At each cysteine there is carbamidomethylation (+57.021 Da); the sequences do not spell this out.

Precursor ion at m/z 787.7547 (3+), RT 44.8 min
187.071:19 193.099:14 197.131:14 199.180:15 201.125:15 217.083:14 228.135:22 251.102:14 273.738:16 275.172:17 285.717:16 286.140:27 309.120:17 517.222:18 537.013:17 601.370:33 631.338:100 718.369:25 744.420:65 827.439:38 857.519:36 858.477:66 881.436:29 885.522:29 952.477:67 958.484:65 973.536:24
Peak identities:
mz,ion
275.17,y2
631.34,y6
744.42,y7
857.52,y8
286.14,b3
Peptide: VDAILESNSDVYVVIIGLADQK, weak
Neutral mass: 2360.242 Da

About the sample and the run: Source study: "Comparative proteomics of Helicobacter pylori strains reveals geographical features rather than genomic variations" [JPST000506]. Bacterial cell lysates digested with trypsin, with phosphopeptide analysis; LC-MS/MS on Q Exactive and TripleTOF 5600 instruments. Sample conditions: organism: Helicobacter pylori. The proteins were cleaved with trypsin.